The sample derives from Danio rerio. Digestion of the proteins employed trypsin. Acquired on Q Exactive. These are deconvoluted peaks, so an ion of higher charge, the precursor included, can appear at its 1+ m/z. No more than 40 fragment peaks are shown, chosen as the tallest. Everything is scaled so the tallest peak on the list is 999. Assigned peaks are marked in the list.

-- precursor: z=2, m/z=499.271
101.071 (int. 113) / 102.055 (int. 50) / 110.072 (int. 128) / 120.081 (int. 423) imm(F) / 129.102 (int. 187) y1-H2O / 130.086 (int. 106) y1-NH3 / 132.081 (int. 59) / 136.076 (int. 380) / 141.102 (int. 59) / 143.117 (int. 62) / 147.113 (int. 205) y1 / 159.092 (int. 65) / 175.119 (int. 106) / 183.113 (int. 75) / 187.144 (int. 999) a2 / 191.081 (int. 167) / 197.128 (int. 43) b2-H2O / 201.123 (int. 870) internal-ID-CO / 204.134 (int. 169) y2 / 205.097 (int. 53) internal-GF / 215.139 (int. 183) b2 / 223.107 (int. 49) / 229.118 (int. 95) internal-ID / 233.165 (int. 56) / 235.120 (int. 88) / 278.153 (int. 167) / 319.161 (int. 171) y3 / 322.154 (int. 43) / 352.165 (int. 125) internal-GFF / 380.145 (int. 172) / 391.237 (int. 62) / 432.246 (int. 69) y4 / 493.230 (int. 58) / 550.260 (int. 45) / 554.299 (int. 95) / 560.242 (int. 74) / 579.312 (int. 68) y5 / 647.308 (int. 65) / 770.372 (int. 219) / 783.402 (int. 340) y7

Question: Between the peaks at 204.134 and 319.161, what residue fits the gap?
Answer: Here the gap is 115.027, a match for aspartate (D) with its residue mass of 115.027.

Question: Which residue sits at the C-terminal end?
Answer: Lysine, i.e. K.

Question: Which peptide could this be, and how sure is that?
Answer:
* TLGFFIDGK 0.99

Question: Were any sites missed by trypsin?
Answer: Zero missed sites.